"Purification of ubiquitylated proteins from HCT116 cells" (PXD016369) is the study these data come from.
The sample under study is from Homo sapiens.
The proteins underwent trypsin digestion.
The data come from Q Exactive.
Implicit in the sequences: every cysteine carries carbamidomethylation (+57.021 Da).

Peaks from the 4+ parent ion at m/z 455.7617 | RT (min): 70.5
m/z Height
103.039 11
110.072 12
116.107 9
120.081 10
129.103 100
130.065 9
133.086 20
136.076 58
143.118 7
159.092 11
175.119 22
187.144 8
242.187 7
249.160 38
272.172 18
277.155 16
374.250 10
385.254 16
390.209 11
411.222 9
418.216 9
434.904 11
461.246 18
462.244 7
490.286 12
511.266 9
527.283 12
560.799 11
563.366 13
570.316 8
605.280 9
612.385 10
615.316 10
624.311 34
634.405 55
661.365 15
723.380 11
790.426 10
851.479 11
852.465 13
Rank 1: LKAWNDIKKVYASQR [99%]
Precursor error: +4.0 ppm | Intensity explained: 30% | Bond coverage: 9 of 14 | From protein: Large ribosomal subunit protein uL4 (RPL4, P36578) | Organism: Homo sapiens | Order taken from the database: L1-K2, A3-W4, N5-I7, S13-Q14
Peaks accounted for:
175.119 y1
390.209 y3
461.246 y4
624.311 y5
723.380 y6
851.479 y7
490.286 y8(2+)
661.365 y11(2+)
242.187 b2
136.076 immonium Y
159.092 immonium W